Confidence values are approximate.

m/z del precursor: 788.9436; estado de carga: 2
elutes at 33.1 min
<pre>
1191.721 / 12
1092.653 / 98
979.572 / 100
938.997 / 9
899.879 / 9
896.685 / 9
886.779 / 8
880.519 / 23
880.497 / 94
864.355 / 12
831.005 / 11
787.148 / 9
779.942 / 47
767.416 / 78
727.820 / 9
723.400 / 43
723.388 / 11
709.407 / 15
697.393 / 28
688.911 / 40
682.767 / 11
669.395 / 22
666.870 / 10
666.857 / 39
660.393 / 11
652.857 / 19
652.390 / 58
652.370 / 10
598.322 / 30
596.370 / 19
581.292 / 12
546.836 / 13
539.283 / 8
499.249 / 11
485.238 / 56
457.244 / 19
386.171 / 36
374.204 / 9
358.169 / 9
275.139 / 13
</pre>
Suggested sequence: AEGQVLVLDGRGHLL (prob. 99%)
Chemical formula: C69H117N21O21 | Mass error: -0.4 ppm | Intensity explained: 79% | Backbone bonds with an ion: 10 of 14 | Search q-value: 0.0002 | Protein: Large ribosomal subunit protein uL13 (Rpl13a, P19253) | Residues: 2-16 | Taxon: Mus musculus | Precursor neutral mass: 1575.873 Da | Order not fixed by the main ion series: A1-E2, G10-H13
Interpreted peaks: 386.171 = b4 | 457.244 = a5 | 485.238 = b5 | 546.836 = y10^2 | 581.292 = b6-NH3 | 596.370 = y11^2 | 598.322 = b6 | 652.390 = y6 | 660.393 = y12^2 | 666.857 = b13^2 | 669.395 = a7 | 688.911 = y13^2 | 697.393 = b7 | 723.400 = b14^2 | 767.416 = y7 | 779.942 = p-H2O^2 | 880.497 = y8 | 979.572 = y9 | 1092.653 = y10 | 1191.721 = y11

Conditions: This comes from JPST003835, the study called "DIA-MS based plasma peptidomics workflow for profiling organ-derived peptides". Species of origin: Mus musculus. The peptides were analyzed without enzymatic digestion. The peptides were measured on timsTOF HT.